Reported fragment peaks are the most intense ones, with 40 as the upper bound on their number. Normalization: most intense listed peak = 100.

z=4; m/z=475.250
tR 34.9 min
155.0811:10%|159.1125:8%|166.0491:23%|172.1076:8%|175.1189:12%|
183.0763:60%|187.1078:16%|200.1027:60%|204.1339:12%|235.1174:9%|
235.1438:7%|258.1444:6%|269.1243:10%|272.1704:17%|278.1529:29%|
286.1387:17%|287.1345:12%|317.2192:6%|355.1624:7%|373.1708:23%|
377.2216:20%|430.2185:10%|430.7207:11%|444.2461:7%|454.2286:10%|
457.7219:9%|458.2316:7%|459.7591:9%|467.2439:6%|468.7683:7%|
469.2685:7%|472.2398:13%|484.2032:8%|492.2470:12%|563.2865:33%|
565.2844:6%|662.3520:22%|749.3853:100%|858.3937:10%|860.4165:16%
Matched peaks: none made
Assignment: unknown

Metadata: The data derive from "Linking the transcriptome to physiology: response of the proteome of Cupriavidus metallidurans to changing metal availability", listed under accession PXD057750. Organism(s): Cupriavidus metallidurans CH34. Conditions of this sample: medium: Tris-buffered mineral salt medium with sodium gluconate. Protein digestion was performed with trypsin. Mass spectrometer: Orbitrap Exploris 480. Fragmentation method: HCD.